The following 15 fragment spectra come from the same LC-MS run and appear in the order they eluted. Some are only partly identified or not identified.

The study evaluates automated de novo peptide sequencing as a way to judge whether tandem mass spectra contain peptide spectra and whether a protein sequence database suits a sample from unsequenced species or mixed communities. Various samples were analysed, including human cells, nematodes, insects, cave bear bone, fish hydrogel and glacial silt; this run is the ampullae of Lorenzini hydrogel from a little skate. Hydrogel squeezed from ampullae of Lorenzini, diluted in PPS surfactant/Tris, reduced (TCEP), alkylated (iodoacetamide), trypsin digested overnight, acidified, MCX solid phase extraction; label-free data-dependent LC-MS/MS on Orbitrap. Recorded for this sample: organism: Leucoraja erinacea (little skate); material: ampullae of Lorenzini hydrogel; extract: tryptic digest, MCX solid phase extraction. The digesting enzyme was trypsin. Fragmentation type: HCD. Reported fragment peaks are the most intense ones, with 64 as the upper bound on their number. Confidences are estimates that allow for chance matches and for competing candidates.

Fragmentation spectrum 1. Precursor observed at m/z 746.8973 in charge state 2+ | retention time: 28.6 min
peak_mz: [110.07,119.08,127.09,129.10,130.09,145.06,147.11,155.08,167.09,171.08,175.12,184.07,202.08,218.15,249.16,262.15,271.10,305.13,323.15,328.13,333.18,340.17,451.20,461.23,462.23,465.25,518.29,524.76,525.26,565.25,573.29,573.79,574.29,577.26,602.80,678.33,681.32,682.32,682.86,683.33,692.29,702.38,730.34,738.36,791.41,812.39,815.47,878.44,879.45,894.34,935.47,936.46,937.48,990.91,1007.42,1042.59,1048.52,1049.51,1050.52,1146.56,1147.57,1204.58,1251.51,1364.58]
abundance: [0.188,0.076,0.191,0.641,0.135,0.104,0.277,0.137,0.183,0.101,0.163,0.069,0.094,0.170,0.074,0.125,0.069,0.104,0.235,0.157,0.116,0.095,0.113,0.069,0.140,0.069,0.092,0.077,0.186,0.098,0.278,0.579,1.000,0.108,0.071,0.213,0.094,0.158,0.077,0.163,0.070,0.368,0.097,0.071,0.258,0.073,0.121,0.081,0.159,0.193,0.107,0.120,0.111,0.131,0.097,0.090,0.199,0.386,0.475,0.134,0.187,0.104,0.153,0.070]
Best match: [Carbamidomethyl]-GAHQNIIPASTGAAK [0.50]; GAH[Carbamidomethyl]QNIIPASTGAAK [0.10]
The peaks do not settle the modification site.
Peaks accounted for, assuming the first: y1 = 147.11 | y2 = 218.15 | y8 = 702.38 | y9 = 815.47 | y11 = 1042.59 | b3 = 323.15 | b4 = 451.20 | b5 = 565.25 | b6 = 678.33 | b7 = 791.41 | b11 = 1147.57 | b11++ = 574.29 | b12 = 1204.58 | b12++ = 602.80 | y1-H2O = 129.10 | y1-NH3 = 130.09 | b3-H2O = 305.13 | Imm-H = 110.07

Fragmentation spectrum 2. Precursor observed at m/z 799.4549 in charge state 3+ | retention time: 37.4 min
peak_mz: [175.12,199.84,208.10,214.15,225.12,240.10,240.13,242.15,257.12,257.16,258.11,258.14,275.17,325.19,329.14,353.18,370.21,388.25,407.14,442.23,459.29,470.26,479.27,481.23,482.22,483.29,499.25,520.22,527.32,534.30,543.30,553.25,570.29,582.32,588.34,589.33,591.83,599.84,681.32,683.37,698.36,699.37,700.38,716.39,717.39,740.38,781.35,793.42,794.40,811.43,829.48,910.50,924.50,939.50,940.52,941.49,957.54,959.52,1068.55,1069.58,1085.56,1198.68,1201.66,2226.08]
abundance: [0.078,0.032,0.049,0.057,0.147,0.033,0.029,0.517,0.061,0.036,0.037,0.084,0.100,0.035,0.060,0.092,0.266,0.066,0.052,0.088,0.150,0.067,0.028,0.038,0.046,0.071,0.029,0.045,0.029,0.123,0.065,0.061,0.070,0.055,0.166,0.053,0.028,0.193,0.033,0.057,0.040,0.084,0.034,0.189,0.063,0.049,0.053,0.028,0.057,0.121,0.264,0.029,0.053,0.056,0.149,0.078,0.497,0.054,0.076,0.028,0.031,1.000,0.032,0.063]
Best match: QLAEGTAQQRLAAEQELIRLR with an M+2 precursor [0.45]
Peaks accounted for: y1 = 175.12 | y10 = 1198.68 | y10++ = 599.84 | b2 = 242.15 | b4 = 442.23 | b5 = 499.25 | b2-NH3 = 225.12 | b5-H2O = 481.23 | b5-NH3 = 482.22 | a2 = 214.15 | int. AEG-H2O = 240.10 | int. AEG = 258.11 | int. AEQ = 329.14

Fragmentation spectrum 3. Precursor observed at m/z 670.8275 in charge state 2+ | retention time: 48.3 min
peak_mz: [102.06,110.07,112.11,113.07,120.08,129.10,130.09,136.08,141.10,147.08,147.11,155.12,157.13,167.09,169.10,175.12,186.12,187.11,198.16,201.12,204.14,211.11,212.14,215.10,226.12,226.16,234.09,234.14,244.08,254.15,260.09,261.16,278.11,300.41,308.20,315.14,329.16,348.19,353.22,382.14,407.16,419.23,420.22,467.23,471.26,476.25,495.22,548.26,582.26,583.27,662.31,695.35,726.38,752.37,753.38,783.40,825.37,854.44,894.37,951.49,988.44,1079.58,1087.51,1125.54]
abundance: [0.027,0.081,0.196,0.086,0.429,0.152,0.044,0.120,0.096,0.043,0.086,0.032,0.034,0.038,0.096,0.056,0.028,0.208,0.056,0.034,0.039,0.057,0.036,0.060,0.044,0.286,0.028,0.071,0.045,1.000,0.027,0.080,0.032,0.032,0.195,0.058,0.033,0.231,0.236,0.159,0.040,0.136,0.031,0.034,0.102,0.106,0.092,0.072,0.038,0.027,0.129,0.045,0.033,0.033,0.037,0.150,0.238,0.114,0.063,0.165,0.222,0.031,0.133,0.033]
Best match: [Delta:H(2)C(2)]-INVYYNEASGGK [0.85]
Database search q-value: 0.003; From protein: Tubulin beta-4 chain (tbb-4, P41937); Order taken from the database: I1-N2
Peaks accounted for: y1 = 147.11 | y2 = 204.14 | y3 = 261.16 | y4 = 348.19 | y5 = 419.23 | y6 = 548.26 | y7 = 662.31 | y8 = 825.37 | y9 = 988.44 | y10 = 1087.51 | b2 = 254.15 | b3 = 353.22 | y1-H2O = 129.10 | y1-NH3 = 130.09 | y2-H2O = 186.12 | y2-NH3 = 187.11 | a1 = 112.11 | a2 = 226.16 | int. YN = 278.11 | int. YNE = 407.16 | Imm-E = 102.06 | Imm-Y = 136.08

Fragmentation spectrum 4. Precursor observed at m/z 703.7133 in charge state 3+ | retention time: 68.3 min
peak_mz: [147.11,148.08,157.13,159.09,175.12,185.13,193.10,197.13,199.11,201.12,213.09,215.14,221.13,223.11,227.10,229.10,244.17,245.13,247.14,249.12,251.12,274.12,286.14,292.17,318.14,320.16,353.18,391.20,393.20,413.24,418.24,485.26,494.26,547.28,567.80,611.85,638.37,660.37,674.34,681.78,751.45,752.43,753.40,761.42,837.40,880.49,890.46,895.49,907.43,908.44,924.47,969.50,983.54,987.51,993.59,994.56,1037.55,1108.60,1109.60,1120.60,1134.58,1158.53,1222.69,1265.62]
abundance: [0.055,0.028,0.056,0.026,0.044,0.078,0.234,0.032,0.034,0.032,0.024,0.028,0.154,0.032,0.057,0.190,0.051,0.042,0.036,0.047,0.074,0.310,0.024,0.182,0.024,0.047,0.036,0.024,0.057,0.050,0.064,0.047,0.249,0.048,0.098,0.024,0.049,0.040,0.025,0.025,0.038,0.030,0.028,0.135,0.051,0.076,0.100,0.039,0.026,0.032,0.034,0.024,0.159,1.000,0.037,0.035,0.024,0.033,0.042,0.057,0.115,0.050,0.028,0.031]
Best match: [Carbamidomethyl]-YVATLGVEVHPLVFHTNR [0.40]
Peaks accounted for: y1 = 175.12 | y5 = 674.34 | y8 = 983.54 | y9 = 1120.60 | y16++ = 895.49 | b2 = 320.16 | b3 = 391.20 | b7 = 761.42 | b8 = 890.46 | a1 = 193.10 | a2 = 292.17 | int. GVE = 286.14 | int. VFHT = 485.26

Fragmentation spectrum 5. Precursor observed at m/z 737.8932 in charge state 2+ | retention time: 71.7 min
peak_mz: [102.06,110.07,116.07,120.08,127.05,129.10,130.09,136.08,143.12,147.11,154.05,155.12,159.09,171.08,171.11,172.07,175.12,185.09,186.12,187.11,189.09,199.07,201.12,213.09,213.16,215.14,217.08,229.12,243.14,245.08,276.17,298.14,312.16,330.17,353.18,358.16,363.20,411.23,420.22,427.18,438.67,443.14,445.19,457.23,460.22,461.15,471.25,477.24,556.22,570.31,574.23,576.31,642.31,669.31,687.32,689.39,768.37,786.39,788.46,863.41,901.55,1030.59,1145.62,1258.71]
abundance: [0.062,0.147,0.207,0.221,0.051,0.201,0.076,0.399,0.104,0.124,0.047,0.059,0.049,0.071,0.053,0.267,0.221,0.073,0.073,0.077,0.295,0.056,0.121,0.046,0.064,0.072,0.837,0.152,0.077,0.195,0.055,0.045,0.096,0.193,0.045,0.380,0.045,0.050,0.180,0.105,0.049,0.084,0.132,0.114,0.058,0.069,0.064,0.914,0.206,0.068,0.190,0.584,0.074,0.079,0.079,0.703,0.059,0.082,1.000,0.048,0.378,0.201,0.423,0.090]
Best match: no confident match

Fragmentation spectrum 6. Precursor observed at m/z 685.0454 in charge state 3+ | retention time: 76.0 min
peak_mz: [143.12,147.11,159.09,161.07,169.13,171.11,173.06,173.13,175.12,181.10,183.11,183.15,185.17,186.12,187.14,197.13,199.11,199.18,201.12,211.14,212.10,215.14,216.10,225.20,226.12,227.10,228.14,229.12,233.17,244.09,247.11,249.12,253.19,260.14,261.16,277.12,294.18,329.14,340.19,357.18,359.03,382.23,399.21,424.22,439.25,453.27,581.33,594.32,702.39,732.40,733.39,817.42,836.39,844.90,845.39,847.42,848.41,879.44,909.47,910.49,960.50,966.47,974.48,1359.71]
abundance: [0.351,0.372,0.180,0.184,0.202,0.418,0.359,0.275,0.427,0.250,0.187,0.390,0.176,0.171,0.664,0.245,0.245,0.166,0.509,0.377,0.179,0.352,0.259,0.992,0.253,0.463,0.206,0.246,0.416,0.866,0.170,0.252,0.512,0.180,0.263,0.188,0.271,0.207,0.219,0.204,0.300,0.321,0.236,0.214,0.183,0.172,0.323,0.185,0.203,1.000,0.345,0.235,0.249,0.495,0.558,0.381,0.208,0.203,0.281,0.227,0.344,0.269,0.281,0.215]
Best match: [Delta:H(2)C(2)]-LLEAQIATGGIIDPVHSHR [0.90]
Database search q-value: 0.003; Order taken from the database: L1-L2, A7-T8, G9-I11, P14-H16, S17-H18
Peaks accounted for: y1 = 175.12 | y3 = 399.21 | y6 = 732.40 | y7 = 847.42 | y8 = 960.50 | y11++ = 594.32 | y13 = 1359.71 | b2 = 253.19 | b3 = 382.23 | b4 = 453.27 | b5 = 581.33 | a2 = 225.20 | int. TGG = 216.10 | int. GGI = 228.14 | int. EAQ = 329.14 | int. IIDP = 439.25

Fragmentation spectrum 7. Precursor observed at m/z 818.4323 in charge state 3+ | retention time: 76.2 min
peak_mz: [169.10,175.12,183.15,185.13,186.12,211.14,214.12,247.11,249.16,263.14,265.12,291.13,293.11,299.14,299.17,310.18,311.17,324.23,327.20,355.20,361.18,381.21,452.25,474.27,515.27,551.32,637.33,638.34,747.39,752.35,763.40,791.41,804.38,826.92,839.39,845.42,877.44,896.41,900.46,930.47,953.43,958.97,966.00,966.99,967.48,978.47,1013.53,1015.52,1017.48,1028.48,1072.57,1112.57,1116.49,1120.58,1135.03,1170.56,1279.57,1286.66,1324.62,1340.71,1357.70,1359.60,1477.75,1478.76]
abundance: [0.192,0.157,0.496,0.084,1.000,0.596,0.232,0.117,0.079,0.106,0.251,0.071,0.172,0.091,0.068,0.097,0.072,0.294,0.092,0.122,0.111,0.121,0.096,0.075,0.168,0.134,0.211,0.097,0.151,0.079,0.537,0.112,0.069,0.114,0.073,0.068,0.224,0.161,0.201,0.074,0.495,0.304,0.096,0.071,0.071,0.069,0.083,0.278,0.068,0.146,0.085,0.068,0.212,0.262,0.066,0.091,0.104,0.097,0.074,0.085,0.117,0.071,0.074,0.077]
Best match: not identified

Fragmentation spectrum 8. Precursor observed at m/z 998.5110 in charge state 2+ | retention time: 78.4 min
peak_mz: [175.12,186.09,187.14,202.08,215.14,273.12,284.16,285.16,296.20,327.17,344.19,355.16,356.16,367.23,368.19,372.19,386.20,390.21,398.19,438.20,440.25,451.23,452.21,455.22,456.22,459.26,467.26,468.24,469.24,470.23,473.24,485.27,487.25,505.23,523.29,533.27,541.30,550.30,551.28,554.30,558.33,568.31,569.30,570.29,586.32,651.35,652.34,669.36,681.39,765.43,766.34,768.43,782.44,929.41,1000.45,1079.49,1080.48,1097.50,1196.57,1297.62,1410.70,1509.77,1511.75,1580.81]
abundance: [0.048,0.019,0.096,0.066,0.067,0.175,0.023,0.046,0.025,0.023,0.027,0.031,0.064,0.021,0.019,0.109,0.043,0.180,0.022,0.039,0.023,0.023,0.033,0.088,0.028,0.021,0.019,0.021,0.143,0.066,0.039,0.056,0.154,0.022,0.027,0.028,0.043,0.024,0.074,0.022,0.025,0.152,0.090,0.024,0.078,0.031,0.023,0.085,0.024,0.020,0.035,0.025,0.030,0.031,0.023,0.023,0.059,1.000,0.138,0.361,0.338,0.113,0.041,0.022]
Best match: unknown

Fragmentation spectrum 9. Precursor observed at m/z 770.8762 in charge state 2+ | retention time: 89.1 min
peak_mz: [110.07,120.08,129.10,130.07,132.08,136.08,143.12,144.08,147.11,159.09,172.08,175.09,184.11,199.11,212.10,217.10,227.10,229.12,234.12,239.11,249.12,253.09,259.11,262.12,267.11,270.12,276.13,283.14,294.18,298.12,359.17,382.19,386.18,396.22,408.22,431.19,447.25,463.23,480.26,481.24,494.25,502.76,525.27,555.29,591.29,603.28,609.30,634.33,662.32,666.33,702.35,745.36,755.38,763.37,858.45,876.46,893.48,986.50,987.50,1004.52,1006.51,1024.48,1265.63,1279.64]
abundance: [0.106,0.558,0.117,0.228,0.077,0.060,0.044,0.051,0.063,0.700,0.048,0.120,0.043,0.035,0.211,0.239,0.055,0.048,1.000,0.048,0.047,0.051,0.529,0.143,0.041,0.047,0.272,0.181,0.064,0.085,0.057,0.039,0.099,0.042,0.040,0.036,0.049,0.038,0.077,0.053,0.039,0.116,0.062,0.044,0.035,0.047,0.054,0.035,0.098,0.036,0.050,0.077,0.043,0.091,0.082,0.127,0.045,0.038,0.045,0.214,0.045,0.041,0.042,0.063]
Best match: NFPNAIEHTLQWA [0.30]
Peaks accounted for: y2 = 276.13 | y6 = 755.38 | y11 = 1279.64 | b2 = 262.12 | b3 = 359.17 | b9 = 1024.48 | b11 = 1265.63 | y3-H2O = 386.18 | a2 = 234.12 | int. PN-CO = 184.11 | int. PN = 212.10 | int. HT = 239.11 | int. EH = 267.11 | int. PNA = 283.14 | int. PNAI = 396.22 | int. HTLQ = 480.26 | int. IEHT = 481.24 | int. PNAIE = 525.27 | int. PNAIEH = 662.32 | Imm-H = 110.07 | Imm-F = 120.08 | Imm-W = 159.09

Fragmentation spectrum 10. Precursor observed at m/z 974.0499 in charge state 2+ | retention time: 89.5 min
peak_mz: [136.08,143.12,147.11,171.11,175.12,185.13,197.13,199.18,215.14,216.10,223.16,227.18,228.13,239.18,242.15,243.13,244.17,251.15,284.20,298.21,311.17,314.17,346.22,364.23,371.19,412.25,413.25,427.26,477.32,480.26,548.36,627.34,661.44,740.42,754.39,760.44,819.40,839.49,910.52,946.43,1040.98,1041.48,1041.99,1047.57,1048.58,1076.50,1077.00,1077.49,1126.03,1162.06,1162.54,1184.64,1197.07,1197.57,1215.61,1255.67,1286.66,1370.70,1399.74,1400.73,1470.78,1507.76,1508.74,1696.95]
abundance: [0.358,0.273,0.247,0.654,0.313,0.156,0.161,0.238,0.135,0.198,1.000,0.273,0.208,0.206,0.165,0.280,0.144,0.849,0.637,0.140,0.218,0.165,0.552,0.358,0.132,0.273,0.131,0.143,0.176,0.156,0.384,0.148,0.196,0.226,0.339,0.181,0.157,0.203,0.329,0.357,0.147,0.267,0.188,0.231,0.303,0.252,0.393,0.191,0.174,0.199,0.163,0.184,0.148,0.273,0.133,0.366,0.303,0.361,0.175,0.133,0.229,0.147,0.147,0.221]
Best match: unassigned

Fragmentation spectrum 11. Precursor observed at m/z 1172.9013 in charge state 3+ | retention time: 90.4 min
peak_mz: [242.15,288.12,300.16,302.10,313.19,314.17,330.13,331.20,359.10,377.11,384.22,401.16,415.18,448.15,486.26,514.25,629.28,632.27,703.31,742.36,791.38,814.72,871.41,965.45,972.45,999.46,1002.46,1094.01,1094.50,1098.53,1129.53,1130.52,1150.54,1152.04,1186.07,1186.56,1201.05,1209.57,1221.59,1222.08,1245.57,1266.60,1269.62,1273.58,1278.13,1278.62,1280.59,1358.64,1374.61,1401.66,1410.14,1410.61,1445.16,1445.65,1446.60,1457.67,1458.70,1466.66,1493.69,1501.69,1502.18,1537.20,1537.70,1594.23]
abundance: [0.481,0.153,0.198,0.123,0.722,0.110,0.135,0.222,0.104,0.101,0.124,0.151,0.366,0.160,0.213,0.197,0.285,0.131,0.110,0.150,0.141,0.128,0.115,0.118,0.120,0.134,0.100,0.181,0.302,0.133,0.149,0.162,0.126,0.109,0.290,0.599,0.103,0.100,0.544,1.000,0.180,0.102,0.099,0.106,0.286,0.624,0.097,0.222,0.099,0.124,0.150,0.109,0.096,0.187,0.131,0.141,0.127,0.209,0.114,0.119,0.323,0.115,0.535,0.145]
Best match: LADDVDLEQVANETHGHVGADLAALC[Carbamidomethyl]SEAALQAI [0.99]
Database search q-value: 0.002; Cleavage: one end was not made by the enzyme; Order taken from the database: L1-D3, A11-V18, G19-D21, C26-S27, E28-A29, Q32-I34
Peaks accounted for: y3 = 331.20 | b3 = 300.16 | b4 = 415.18 | b5 = 514.25 | b6 = 629.28 | b7 = 742.36 | b8 = 871.41 | b9 = 999.46 | b10 = 1098.53 | b18++ = 972.45 | b21++ = 1094.01 | b22++ = 1150.54 | b23++ = 1186.07 | b24++ = 1221.59 | b25++ = 1278.13 | b27++ = 1401.66 | b29++ = 1501.69 | b30++ = 1537.20 | y3-H2O = 313.19 | y3-NH3 = 314.17 | y11-NH3 = 1129.53 | y29-NH3++ = 1493.69 | b12-NH3 = 1266.60 | b25-NH3++ = 1269.62 | b28-NH3++ = 1457.67 | int. SEA = 288.12 | int. ADD = 302.10 | int. DDV = 330.13 | int. C[Carbamidomethyl]SE-H2O = 359.10 | int. C[Carbamidomethyl]SE = 377.11 | int. AALQ = 384.22 | int. ADDV = 401.16 | int. C[Carbamidomethyl]SEA = 448.15 | b21++ M+1 = 1094.50 | b24++ M+1 = 1222.08 | b25++ M+1 = 1278.62

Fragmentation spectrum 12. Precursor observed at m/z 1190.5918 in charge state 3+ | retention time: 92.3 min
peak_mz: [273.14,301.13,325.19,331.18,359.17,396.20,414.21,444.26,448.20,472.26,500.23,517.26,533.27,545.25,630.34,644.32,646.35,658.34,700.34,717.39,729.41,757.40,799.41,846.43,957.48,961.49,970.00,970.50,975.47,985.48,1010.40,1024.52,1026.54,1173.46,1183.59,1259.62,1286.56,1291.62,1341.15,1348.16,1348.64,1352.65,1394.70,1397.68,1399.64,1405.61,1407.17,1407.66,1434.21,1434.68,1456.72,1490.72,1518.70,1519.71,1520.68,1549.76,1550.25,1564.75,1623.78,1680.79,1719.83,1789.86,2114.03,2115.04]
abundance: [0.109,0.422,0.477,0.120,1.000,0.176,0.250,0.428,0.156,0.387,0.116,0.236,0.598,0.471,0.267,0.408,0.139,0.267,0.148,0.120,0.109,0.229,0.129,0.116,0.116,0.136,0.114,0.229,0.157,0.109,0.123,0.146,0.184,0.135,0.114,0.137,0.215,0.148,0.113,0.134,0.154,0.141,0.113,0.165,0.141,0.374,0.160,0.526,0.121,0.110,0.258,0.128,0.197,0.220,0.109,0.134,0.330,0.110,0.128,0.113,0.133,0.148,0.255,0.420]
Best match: IPNFWVTTFVNHPQVSALLGEEDEEALHYLT [0.90]
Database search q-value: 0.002; Cleavage: one end was not made by the enzyme; Order taken from the database: I1-N3, T7-H12, P13-V15, S16-A17, G20-D23, H28-T31
Peaks accounted for: y4 = 533.27 | y5 = 646.35 | y6 = 717.39 | y7 = 846.43 | y8 = 975.47 | y12 = 1405.61 | y13 = 1518.70 | y16 = 1789.86 | y19 = 2114.03 | y25++ = 1407.17 | y27++ = 1549.76 | b3 = 325.19 | b4 = 472.26 | b5 = 658.34 | b6 = 757.40 | b12 = 1456.72 | b17++ = 970.00 | b18++ = 1026.54 | y24-NH3++ = 1348.16 | y30-H2O++ = 1719.83 | b17-NH3++ = 961.49 | a4 = 444.26 | a5 = 630.34 | a6 = 729.41 | int. PNF = 359.17 | int. LHY = 414.21 | int. NFW = 448.20 | int. PNFW = 545.25 | int. PNFWV = 644.32 | b17++ M+1 = 970.50 | y13 M+1 = 1519.71 | y27++ M+1 = 1550.25 | y19 M+1 = 2115.04

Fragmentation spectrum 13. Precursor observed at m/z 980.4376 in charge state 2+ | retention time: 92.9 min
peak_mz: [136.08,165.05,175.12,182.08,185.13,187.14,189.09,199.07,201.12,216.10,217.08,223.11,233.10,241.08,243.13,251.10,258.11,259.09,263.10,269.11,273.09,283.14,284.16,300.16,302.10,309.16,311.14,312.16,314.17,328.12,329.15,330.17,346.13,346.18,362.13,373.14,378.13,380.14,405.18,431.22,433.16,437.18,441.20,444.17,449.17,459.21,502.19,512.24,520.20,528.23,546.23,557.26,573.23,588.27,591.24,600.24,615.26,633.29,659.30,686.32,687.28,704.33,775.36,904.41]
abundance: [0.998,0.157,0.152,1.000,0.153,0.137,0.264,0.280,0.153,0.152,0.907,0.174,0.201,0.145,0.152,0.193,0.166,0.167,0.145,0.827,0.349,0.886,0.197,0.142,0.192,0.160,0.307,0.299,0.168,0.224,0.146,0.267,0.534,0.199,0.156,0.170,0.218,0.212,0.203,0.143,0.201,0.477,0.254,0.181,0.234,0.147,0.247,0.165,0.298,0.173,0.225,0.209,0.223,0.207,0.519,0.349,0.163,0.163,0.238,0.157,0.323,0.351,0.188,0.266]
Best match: AAFDDAIAELDTLSEESY [0.90]
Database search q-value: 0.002; Cleavage: one end was not made by the enzyme; Order taken from the database: A1-D4, L10-E16
Peaks accounted for: y1 = 182.08 | y2 = 269.11 | b4 = 405.18 | b5 = 520.20 | b6 = 591.24 | b7 = 704.33 | b8 = 775.36 | b9 = 904.41 | y2-H2O = 251.10 | y3-H2O = 380.14 | b6-H2O = 573.23 | b7-H2O = 686.32 | int. DAI = 300.16 | int. DDA = 302.10 | int. LDT-H2O = 312.16 | int. IAE = 314.17 | int. SEE-H2O = 328.12 | int. LDT = 330.17 | int. SEE = 346.13 | int. FDD = 378.13 | int. SEES = 433.16 | int. AFDD = 449.17 | int. ELDT = 459.21 | Imm-Y = 136.08

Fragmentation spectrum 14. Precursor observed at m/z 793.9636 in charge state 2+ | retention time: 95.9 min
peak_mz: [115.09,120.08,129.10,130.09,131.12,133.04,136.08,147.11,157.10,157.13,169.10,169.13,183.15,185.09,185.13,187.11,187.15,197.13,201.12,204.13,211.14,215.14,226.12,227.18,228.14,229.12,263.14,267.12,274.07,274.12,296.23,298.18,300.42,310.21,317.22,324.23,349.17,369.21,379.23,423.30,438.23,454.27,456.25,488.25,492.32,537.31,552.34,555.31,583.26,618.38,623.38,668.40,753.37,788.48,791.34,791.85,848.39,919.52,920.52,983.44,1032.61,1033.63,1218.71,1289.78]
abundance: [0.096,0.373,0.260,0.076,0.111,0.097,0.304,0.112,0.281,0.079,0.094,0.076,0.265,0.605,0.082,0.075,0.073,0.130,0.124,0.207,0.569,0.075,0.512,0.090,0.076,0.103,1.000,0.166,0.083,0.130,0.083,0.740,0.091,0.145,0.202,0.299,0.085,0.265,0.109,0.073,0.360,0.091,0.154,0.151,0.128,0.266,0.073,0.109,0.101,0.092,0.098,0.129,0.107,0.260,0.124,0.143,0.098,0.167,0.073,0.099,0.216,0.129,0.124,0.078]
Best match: [Delta:H(2)C(2)]-SALASVIMGLSTILGK [0.90]
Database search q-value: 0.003; Order taken from the database: S1-A2, G9-L10, S11-I13
Peaks accounted for: y1 = 147.11 | y2 = 204.13 | y3 = 317.22 | y6 = 618.38 | y8 = 788.48 | y9 = 919.52 | y10 = 1032.61 | y12 = 1218.71 | b2 = 185.09 | b3 = 298.18 | b4 = 369.21 | b5 = 456.25 | b6 = 555.31 | b7 = 668.40 | y1-H2O = 129.10 | y1-NH3 = 130.09 | y2-NH3 = 187.11 | b5-H2O = 438.23 | b6-H2O = 537.31 | a2 = 157.10

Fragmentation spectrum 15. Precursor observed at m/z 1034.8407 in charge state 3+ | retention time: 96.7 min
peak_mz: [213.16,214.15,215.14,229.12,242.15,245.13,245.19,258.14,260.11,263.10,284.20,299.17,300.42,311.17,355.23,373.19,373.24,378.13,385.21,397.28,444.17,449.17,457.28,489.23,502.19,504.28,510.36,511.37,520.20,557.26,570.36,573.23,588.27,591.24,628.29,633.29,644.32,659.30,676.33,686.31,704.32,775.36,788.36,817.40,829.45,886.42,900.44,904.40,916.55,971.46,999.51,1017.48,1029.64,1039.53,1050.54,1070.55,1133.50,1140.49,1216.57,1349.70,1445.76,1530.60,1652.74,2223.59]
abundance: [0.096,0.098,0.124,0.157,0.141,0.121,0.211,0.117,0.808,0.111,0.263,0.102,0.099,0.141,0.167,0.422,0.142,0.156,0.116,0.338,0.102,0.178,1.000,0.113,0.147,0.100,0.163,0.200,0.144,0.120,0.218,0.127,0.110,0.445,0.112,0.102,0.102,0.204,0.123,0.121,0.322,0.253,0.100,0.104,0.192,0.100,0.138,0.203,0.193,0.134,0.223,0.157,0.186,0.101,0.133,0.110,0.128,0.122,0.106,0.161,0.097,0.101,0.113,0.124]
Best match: AAFDDAIAELDTLSEESYKDSTLIMQLL [0.90]
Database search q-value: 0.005; Cleavage: one end was not made by the enzyme; Order taken from the database: A1-D5, D11-I24
Peaks accounted for: y2 = 245.19 | y3 = 373.24 | y4 = 504.28 | b5 = 520.20 | b6 = 591.24 | b7 = 704.32 | b8 = 775.36 | b9 = 904.40 | b10 = 1017.48 | y3-H2O = 355.23 | b5-H2O = 502.19 | b6-H2O = 573.23 | b7-H2O = 686.31 | a7 = 676.33 | int. IMQ = 373.19 | int. FDD = 378.13 | int. AIAE = 385.21